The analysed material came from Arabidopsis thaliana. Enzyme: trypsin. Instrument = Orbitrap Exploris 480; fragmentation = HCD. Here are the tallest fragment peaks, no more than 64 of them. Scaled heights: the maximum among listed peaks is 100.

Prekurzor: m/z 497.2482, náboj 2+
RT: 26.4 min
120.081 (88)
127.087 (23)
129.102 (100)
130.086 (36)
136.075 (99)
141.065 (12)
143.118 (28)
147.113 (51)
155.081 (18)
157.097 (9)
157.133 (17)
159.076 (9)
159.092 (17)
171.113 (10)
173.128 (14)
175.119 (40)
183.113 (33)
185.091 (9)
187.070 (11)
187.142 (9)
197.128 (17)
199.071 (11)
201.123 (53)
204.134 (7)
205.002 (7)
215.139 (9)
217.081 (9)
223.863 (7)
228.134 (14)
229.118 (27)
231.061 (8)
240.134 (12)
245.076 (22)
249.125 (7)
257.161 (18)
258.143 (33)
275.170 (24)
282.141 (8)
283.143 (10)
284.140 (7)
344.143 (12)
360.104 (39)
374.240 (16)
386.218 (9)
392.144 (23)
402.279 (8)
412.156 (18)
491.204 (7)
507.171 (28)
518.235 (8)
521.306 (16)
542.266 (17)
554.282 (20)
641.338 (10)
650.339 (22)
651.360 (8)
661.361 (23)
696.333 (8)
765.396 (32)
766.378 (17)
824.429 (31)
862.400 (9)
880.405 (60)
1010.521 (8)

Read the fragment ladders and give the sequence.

Precursor m/z = 497.2482, charge = 2+, neutral mass = 992.482 Da.

y-ion ladder, read starting at the C-terminus, from H2O plus a proton (19.018):
y1 147.113: +128.095 = K
y2 275.170: +128.057 = Q
y3 374.240: +99.070 = V
y4 521.306: +147.066 = F
y5 650.339: +129.033 = E
y7 880.405: +230.066 = possibly D + D
Last y ion to MH+: 113.08 = L/I

b series from the N-terminal end, starting value H+ (1.007):
b2 229.118: +228.111 = a mass that would fit D + L/I, or E + V, or M + P
b3 344.143: +115.025 = D

b 229.118 plus y 880.405 differs from the neutral mass plus two protons by 115.03 = D

The assignment is LDDEFVQK, and calculation gives its mass as 992.481 Da. Note that the steps do not separate L from I.

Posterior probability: 99%
Annotated peaks: 120.081 = immonium F | 129.102 = y1-18 | 130.086 = y1-17 | 147.113 = y1 | 201.123 = a2 | 229.118 = b2 | 257.161 = y2-18 | 258.143 = y2-17 | 275.170 = y2 | 344.143 = b3 | 360.104 = internal DDE | 374.240 = y3 | 392.144 = internal DEF | 507.171 = internal DDEF | 521.306 = y4 | 650.339 = y5 | 862.400 = y7-18 | 880.405 = y7